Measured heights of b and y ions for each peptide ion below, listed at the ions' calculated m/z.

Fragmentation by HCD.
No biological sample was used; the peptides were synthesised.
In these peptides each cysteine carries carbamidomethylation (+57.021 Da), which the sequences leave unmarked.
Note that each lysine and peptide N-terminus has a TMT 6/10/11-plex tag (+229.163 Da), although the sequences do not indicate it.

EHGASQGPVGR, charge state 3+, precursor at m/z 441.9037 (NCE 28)
175.119(350) = y1
214.634(100) = y4 2+
232.140(150) = y2
243.145(40) = y5 2+
248.639(589) = b2 2+
277.150(999) = b3 2+
312.669(430) = b4 2+
331.209(110) = y3
356.185(210) = b5 2+
359.213(160) = b1
386.209(60) = y8 2+
420.214(110) = b6 2+
428.262(350) = y4
448.725(100) = b7 2+
483.249(10) = y10 2+
485.283(939) = y5
496.272(200) = b2
553.293(220) = b3
575.296(20) = b10 2+
613.342(230) = y6
624.330(200) = b4
700.374(370) = y7
711.362(140) = b5
771.411(70) = y8
828.432(60) = y9
839.421(20) = b6
896.442(30) = b7

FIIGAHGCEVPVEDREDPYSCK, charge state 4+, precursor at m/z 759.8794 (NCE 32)
376.276(85) = y1
377.239(34) = b1
434.766(220) = b6 2+
442.231(17) = y5 2+
463.276(186) = b7 2+
490.323(51) = b2
536.306(51) = y2
543.292(186) = b8 2+
603.407(51) = b3
607.813(593) = b9 2+
623.338(68) = y3
642.316(102) = y8 2+
657.347(423) = b10 2+
660.428(119) = b4
699.830(102) = y9 2+
718.688(508) = b17 3+
731.465(440) = b5
764.351(34) = y10 2+
769.351(102) = y17 3+
786.402(17) = y4
813.885(34) = y11 2+
819.929(17) = b13 2+
862.412(999) = y12 2+
868.524(51) = b6
877.443(17) = b14 2+
883.455(610) = y5
911.946(152) = y13 2+
976.467(119) = y14 2+
998.481(17) = y6
1056.482(135) = y15 2+
1077.528(34) = b17 2+
1084.993(322) = y16 2+
1313.687(17) = b10

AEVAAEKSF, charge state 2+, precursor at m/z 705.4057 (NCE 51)
301.207(440) = b1
430.250(999) = b2
529.318(390) = b3
600.355(340) = b4
610.376(40) = y3
671.393(100) = b5
739.419(10) = y4
800.435(40) = b6
810.456(10) = y5
881.493(10) = y6

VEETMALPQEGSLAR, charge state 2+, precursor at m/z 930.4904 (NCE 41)
175.119(779) = y1
246.156(110) = y2
329.239(529) = b1
359.240(60) = y3
446.272(60) = y4
458.281(529) = b2
503.294(589) = y5
587.324(460) = b3
632.336(90) = y6
688.371(689) = b4
760.395(40) = y7
819.412(749) = b5
857.448(549) = y8
890.449(999) = b6
970.532(120) = y9
1003.533(360) = b7
1041.569(150) = y10
1172.609(120) = y11
1273.657(170) = y12
1402.699(110) = y13
1531.742(110) = y14

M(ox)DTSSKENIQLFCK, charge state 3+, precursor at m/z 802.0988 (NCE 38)
376.276(999) = y1
492.233(89) = b2
536.306(745) = y2
683.375(775) = y3
796.459(656) = y4
804.919(89) = b10 2+
819.476(134) = y9 2+
862.992(149) = y10 2+
906.508(403) = y11 2+
924.517(507) = y5
934.995(119) = b12 2+
957.032(328) = y12 2+
1014.545(298) = y13 2+
1037.602(149) = y6
1124.602(119) = b6
1151.644(134) = y7
1280.687(104) = y8